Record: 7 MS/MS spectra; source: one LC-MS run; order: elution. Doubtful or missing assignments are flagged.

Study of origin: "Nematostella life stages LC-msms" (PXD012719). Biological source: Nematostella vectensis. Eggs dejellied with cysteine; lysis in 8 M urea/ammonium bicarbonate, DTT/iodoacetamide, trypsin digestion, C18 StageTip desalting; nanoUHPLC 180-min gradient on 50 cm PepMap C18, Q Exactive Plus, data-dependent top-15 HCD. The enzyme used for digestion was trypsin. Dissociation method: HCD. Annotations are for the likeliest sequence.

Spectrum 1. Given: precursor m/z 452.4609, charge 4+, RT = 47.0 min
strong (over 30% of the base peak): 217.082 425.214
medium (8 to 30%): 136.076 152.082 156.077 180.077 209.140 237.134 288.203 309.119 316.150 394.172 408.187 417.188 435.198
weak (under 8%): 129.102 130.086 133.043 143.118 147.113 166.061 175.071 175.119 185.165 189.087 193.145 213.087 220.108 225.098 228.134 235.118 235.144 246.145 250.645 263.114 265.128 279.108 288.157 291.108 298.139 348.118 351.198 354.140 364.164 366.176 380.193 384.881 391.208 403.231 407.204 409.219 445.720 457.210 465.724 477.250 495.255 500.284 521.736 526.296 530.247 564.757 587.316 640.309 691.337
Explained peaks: y2 = 288.203; y4 = 500.284; y1 = 175.119; y4++ = 250.645; b2 = 235.118; immonium C(cam) = 133.043; b10++ = 530.247; y5 = 587.316; b9++ = 465.724; y3 = 403.231; b9-NH3++ = 457.210; b7++ = 380.193; b10-NH3++ = 521.736
Likeliest peptide: HPSKPDPNGEC(+57.02)SPDLR at M+1
Reliability: good, 90%
Modified residues: carbamidomethylation on C11
Intensity explained: 10%

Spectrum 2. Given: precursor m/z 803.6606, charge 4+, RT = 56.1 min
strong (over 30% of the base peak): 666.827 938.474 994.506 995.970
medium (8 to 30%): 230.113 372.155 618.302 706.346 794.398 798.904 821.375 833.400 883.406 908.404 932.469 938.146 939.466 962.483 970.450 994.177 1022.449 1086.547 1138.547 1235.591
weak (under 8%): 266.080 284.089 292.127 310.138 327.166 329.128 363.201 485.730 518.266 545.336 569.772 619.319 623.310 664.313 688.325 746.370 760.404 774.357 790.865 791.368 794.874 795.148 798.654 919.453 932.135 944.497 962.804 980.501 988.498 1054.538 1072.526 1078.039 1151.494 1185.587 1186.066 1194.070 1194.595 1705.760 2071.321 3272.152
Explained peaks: y25+++ isotope = 938.474; y27+++ isotope = 994.506; y25+++ = 938.146; y6 = 706.346; y27+++ = 994.177; y9 = 1022.449; y7 = 821.375; y19++ = 1086.547; b2 = 230.113; p-NH3++++ = 798.904; y8 = 908.404; y10 = 1151.494; y21-NH3++ = 1185.587; y4 = 518.266; b3-NH3 = 310.138; y5 = 619.319; p-H2O++++ = 798.654; y15 = 1705.760; b3 = 327.166; y19-NH3++ = 1078.039; b9-H2O = 919.453
Likeliest peptide: QTPAPNTLNTPIKKPQESLENSDSTTQNR at M+2
Reliability: good, 85%
Could also be: something else - speculative, 15%
Modified residues: none
Intensity explained: 40%

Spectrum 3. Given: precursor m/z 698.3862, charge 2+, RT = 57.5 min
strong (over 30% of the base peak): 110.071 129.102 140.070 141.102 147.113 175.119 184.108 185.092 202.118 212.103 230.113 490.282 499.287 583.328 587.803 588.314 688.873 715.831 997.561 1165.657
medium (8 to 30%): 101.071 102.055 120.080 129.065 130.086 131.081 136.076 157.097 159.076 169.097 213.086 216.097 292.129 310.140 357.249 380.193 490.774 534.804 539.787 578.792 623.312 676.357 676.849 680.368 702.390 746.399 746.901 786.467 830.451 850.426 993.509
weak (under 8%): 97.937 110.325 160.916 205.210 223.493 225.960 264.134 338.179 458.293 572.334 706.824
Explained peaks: y9 = 997.561; y1-H2O = 129.102; y11 = 1165.657; y9++ = 499.287; b2-H2O = 212.103; a2 = 202.118; p-H2O++ = 688.873; b2 = 230.113; y1 = 147.113; internal PA-CO = 141.102; y11++ = 583.328; y9-H2O++ = 490.282; a1 = 101.071; b3-NH3 = 310.140; y3 = 357.249; internal PA = 169.097; b2-NH3 = 213.086; y7 = 786.467; internal NT = 216.097; y1-NH3 = 130.086; y9-NH3++ = 490.774; b4-H2O = 380.193; y10++ = 534.804; y4 = 458.293; y5 = 572.334
Likeliest peptide: QTPAPNTLNTPIK at M+1
Reliability: firm, 99%
Modified residues: none
Intensity explained: 59%

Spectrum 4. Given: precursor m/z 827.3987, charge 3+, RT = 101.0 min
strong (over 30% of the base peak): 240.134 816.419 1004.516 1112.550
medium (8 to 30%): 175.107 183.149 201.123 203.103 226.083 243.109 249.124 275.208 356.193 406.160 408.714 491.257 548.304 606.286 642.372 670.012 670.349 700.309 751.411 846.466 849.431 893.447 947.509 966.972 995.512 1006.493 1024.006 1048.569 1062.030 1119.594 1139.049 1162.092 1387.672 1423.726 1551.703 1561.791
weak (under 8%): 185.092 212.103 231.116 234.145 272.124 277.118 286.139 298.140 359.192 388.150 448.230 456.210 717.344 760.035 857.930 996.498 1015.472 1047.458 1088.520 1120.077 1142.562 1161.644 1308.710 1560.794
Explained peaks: y19++ = 1139.049; y15++ = 893.447; y17++ = 1024.006; b2 = 203.103; a2 = 175.107; y16++ = 966.972; b3-H2O = 286.139; y14++ = 857.930; y18++ = 1088.520; b2-H2O = 185.092; y2 = 234.145; y9 = 1142.562
Likeliest peptide: TTTENFASEEKVKEVEEFFSK at M+1
Reliability: good, 90%
Modified residues: none
Intensity explained: 14%

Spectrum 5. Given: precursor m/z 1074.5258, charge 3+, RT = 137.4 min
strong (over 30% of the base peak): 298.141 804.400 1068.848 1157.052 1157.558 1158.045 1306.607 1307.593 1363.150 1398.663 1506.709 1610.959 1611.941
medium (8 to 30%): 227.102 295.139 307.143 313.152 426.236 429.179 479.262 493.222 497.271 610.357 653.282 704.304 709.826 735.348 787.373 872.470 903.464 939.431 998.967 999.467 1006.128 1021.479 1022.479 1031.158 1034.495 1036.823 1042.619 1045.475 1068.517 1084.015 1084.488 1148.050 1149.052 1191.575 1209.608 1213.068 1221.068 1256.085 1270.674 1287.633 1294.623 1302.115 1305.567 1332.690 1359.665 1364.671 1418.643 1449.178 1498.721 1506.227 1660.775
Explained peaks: y8 = 804.400; b25-H2O++ = 1363.150; p-NH3+++ = 1068.848; b9 = 1045.475; y4 = 479.262; b12 = 1418.643; b11 = 1305.567; y9 = 903.464; b12++ = 709.826; y8-NH3 = 787.373; b14 = 1660.775; b11++ = 653.282; b18-H2O++ = 1021.479; p-H2O+++ = 1068.517; y13 = 1332.690
Likeliest peptide: GLH(+57.02)PDSFYAMELLEQTGLC(+57.02)VVPGNGFGQK
Reliability: speculative, 25%
Could also be: something else - fair, 75%

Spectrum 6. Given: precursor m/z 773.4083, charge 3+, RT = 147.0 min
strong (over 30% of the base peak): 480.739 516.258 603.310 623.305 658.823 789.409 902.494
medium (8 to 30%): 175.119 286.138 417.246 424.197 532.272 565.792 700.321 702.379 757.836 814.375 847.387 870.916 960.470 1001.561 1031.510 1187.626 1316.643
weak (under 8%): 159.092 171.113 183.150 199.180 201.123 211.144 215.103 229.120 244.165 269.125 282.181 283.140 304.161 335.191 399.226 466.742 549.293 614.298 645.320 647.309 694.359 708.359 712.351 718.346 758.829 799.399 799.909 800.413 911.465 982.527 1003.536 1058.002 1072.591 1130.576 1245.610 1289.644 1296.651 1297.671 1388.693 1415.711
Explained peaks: -
Likeliest peptide: no confident match

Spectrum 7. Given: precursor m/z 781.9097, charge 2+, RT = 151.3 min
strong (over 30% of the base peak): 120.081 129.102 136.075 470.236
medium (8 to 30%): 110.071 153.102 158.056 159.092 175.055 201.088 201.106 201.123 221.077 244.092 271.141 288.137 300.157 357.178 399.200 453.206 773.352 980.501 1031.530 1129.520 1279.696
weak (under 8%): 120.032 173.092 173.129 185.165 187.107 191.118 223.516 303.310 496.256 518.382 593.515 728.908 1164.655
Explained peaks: immonium Y = 136.075; y1-H2O = 129.102; b4 = 470.236; y9 = 980.501; b3 = 399.200; b2 = 271.141; b1 = 158.056; b4-NH3 = 453.206; y2-NH3 = 187.107
Likeliest peptide: (+43.01)-NLQAIIDTAVNYGK
Reliability: tentative, 40%
Could also be: something else - tentative, 60%